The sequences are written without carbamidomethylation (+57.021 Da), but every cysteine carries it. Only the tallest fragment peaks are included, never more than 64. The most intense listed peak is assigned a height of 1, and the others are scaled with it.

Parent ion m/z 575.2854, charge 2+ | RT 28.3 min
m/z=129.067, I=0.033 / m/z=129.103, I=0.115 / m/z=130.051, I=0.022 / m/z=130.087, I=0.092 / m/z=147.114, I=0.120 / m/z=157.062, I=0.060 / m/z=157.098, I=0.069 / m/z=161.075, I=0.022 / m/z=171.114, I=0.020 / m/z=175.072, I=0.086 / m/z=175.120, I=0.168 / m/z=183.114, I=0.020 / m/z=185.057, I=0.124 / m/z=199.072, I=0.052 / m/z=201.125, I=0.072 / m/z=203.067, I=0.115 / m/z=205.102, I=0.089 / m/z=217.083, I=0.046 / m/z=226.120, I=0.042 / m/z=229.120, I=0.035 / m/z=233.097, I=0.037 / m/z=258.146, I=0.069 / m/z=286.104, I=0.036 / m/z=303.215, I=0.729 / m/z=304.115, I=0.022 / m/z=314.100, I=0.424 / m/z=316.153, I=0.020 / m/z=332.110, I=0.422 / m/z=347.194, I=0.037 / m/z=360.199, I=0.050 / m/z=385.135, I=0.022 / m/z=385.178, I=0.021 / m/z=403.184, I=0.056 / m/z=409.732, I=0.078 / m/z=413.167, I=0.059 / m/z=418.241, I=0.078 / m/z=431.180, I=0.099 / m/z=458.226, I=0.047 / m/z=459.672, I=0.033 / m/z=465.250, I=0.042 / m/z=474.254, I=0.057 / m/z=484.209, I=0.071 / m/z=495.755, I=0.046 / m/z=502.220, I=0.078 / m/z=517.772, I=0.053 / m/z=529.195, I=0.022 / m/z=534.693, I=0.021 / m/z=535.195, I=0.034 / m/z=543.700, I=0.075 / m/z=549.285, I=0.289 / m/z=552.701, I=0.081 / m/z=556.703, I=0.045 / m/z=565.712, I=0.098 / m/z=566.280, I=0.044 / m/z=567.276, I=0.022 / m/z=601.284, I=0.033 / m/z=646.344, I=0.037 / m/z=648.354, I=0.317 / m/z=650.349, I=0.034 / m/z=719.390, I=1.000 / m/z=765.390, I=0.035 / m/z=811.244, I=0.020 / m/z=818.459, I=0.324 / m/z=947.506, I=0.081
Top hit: N[Deamidated]SEVAVMDKR (high, 99%)
PTMs: deamidation on N1; Molecular formula: C46H80N14O18S; Calculated mass: 1148.5496 Da; Precursor mass error: +5.8 ppm; Protein: Apoptosis-stimulating of p53 protein 2 (TP53BP2, Q13625); Residues: 295-304; Species: Homo sapiens; Measured neutral mass: 1148.556 Da
Annotated peaks: y1 175.120, y2 303.215, y3 418.241, y4 549.285, y5 648.354, y6 719.390, y6(2+) 360.199, y7 818.459, y7(2+) 409.732, y8 947.506, y8(2+) 474.254, y9(2+) 517.772, b2 203.067, b3 332.110, b4 431.180, b5 502.220, b6 601.284, y8-18(2+) 465.250, b2-18 185.057, b3-18 314.100, b4-18 413.167, b5-18 484.209, a2 175.072, a3 304.115, a4 403.184, precursor-18(2+) 566.280, internal VA 171.114, internal SE-18 199.072, internal EV-28 201.125, internal SE 217.083, internal EV 229.120, internal SEV 316.153

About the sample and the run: In terms of species, the sample is from Homo sapiens. Enzyme used for proteolysis: trypsin. The data were collected using HCD fragmentation.